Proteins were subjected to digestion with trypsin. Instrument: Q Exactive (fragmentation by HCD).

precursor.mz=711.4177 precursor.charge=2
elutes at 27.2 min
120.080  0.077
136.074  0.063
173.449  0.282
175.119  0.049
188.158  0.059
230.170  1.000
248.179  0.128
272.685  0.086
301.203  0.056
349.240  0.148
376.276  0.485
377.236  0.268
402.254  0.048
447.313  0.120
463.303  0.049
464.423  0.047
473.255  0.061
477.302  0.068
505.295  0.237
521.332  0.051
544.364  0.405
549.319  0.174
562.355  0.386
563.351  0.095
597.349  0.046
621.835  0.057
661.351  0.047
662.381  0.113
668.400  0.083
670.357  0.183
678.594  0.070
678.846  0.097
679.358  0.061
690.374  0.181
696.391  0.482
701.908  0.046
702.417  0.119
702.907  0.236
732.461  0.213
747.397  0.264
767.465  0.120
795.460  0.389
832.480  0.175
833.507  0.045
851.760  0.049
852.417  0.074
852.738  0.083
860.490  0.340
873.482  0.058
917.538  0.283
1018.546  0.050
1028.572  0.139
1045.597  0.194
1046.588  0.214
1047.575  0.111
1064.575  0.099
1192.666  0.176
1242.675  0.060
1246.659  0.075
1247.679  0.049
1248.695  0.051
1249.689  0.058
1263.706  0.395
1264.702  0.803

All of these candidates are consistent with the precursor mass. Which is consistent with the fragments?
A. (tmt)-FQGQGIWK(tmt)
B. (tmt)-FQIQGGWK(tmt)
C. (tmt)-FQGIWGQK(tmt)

Choose A, (tmt)-FQGQGIWK(tmt). The b and y ion matches total 10 for A, 7 for B and 5 for C.

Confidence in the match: almost certain, 99%
Marked peaks: y1 = 376.276 | y2 = 562.355 | y4 = 732.461 | y6 = 917.538 | y7 = 1045.597 | b1 = 377.236 | b2 = 505.295 | b4 = 690.374 | b5 = 747.397 | b6 = 860.490 | a1 = 349.240 | a2 = 477.302 | a4 = 662.381 | a6 = 832.480 | parent-H2O^2+ = 702.417 | parent-NH3^2+ = 702.907 | imm. F = 120.080 | cleaved tag = 230.170